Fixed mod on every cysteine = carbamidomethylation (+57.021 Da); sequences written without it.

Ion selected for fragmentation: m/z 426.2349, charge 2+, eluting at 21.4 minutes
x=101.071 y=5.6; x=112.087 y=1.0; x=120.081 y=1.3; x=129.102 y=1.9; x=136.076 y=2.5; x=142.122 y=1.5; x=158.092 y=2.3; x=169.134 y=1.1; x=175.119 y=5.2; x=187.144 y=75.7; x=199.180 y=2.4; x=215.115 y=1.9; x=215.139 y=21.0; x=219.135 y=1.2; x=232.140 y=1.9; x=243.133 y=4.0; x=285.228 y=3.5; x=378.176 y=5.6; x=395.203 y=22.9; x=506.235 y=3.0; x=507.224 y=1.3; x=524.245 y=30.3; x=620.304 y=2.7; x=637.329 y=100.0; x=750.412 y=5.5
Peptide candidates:
  TLIDYAR [99%]
PTMs: none | Formula: C38H62N10O12 | Intensity explained: 82% | Cleavages seen: 4 of 6 | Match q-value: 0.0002 | Species: Acanthamoeba castellanii | Measured neutral mass: 850.455 Da | Stretches of unproven order: D4-A6
Labelled peaks:
x=101.071 y=5.6 (?); x=112.087 y=1.0 (imm(R-NH3)); x=120.081 y=1.3 (?); x=129.102 y=1.9 (?); x=136.076 y=2.5 (imm(Y)); x=142.122 y=1.5 (?); x=158.092 y=2.3 (y1-NH3); x=169.134 y=1.1 (?); x=175.119 y=5.2 (y1); x=187.144 y=75.7 (a2); x=199.180 y=2.4 (?); x=215.115 y=1.9 (?); x=215.139 y=21.0 (b2); x=219.135 y=1.2 (?); x=232.140 y=1.9 (?); x=243.133 y=4.0 (?); x=285.228 y=3.5 (?); x=378.176 y=5.6 (?); x=395.203 y=22.9 (?); x=506.235 y=3.0 (y4-H2O); x=507.224 y=1.3 (y4-NH3); x=524.245 y=30.3 (y4); x=620.304 y=2.7 (y5-NH3); x=637.329 y=100.0 (y5); x=750.412 y=5.5 (y6)

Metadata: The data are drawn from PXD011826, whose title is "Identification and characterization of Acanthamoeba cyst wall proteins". Derived from Acanthamoeba castellanii str. Neff. The sample: strain: Neff; material: purified mature cyst walls. Enzyme: trypsin.